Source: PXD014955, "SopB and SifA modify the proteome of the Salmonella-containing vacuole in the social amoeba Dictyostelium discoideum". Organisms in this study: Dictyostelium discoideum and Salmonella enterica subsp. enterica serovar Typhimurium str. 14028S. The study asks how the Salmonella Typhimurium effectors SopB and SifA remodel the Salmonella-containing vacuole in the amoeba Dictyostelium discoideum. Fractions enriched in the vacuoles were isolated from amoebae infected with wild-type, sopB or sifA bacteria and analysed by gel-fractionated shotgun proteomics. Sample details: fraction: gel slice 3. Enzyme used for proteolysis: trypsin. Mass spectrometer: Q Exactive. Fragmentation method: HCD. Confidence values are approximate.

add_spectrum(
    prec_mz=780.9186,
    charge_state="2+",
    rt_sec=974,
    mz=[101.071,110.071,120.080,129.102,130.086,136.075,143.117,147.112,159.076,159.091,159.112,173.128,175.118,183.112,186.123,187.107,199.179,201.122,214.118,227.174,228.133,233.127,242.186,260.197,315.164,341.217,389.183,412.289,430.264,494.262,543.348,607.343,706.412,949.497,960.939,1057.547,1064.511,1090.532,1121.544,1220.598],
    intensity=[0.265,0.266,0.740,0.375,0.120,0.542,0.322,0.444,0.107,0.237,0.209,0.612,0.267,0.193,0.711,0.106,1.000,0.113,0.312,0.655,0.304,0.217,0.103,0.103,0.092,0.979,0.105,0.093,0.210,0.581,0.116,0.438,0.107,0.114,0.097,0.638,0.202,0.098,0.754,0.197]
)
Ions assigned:
| m/z | ion |
|---|---|
| 147.112 | y1 |
| 260.197 | y2 |
| 494.262 | y4 |
| 607.343 | y5 |
| 706.412 | y6 |
| 949.497 | y8 |
| 1064.511 | y9 |
| 1121.544 | y10 |
| 1220.598 | y11 |
| 227.174 | b2 |
| 341.217 | b3 |
| 129.102 | y1-H2O |
| 130.086 | y1-NH3 |
| 242.186 | y2-H2O |
| 430.264 | y4-CH4SO |
| 543.348 | y5-CH4SO |
| 1057.547 | y10-CH4SO |
| 199.179 | a2 |
| 173.128 | int IS-CO |
| 183.112 | int IS-H2O |
| 186.123 | int NV-CO |
| 201.122 | int IS |
| 214.118 | int NV |
| 228.133 | int LN |
| 101.071 | imm(Q) |
Putative peptide: LLNVGDDQVISM[+15.9949]LK, firm
Theoretical neutral mass: 1559.8229 Da | Precursor mass error: -0.2 ppm | Share of listed intensity explained: 73% | Taxon: Dictyostelium discoideum | Neutral mass: 1559.823 Da